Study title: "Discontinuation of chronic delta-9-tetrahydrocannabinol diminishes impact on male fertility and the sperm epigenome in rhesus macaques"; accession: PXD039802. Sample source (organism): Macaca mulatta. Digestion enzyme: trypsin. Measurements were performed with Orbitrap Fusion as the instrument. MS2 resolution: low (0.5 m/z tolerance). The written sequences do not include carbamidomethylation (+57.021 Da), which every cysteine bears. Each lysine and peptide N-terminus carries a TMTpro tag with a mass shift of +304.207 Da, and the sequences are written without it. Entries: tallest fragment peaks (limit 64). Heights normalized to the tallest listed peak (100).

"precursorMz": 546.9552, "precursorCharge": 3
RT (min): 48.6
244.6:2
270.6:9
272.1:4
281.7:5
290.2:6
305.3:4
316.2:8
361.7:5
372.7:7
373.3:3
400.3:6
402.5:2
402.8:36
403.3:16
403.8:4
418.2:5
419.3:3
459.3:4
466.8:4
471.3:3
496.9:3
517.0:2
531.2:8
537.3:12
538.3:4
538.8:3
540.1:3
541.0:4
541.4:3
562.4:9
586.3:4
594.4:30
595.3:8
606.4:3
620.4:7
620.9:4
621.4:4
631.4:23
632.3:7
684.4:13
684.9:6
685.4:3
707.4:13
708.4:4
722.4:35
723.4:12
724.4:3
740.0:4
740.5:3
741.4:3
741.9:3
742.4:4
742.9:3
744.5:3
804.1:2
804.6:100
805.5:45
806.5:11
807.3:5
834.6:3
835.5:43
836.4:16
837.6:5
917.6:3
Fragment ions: 272.1 y2, 400.3 y3, 537.3 y4, 594.4 y5, 707.4 y6, 804.6 y7, 402.8 y7^2+, 917.6 y8, 459.3 y8^2+, 402.5 b1, 562.4 b2, 722.4 b3, 835.5 b4, 466.8 b5^2+, 620.4 b8^2+, 684.4 b9^2+, 538.3 y4 M+1, 595.3 y5 M+1, 708.4 y6 M+1, 723.4 b3 M+1, 805.5 y7 M+1, 836.4 b4 M+1
Peptide call: PCCLPLGHQPR
Estimated probability: 0.99
Mods: only the fixed ones
Formula: C64[13C]7H116N20[15N]2O18S2
Monoisotopic mass: 1637.8455 Da
Mass error: -1.0 ppm
Backbone bonds with an ion: 9 of 10
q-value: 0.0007
Measured neutral mass: 1637.844 Da